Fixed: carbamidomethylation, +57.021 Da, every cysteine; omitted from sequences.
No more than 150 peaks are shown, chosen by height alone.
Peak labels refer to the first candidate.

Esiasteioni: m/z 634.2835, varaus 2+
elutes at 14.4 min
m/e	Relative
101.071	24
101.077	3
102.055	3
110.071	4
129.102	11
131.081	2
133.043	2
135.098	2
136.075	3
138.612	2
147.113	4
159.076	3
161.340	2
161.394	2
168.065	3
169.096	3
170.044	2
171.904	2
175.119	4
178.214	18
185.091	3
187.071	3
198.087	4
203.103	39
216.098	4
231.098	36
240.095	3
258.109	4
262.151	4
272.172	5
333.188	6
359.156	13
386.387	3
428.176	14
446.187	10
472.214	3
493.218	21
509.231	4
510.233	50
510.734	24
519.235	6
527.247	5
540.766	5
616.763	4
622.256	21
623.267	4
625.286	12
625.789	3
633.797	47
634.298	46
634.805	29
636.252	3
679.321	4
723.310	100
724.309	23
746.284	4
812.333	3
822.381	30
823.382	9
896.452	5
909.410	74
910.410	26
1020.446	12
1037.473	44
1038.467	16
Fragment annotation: y1 +R 175.119, y2 +S 262.151, y3 +A 333.188, y4 +C 493.218, y5 +E 622.256, y6 +T 723.310, y7 +V 822.381, y8 +S 909.410, y9 +Q 1037.473, y9++ 519.235, b2 +TE 231.098, b3 +Q 359.156, b4 +S 446.187, y9-NH3 1020.446, y9-H2O++ 510.233, b4-H2O 428.176, b5-H2O 527.247, a2 203.103, int. AS-CO 131.081, int. AS 159.076, int. QS-H2O 198.087, int. QS 216.098, int. EQ-H2O 240.095, int. EQ 258.109, imm Q 101.071, imm E 102.055, imm C(cam) 133.043, y9-H2O++ iso1 510.734, y5 iso1 623.267, y6 iso1 724.309, y7 iso1 823.382, y8 iso1 910.410, y9 iso1 1038.467
Possible peptides:
#1 TEQSVTECASR 99%
Elemental formula: C48H82N16O22S; Intensity explained: 72%; Bonds covered: 9 of 10; Measured neutral mass: 1266.552 Da; Peptide ends: one end was not made by the enzyme

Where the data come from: Sample details: run type: standard; material: synthetic tryptic peptide pool. Fragmentation: HCD; instrument: Orbitrap Fusion ETD. Material: synthetic peptides.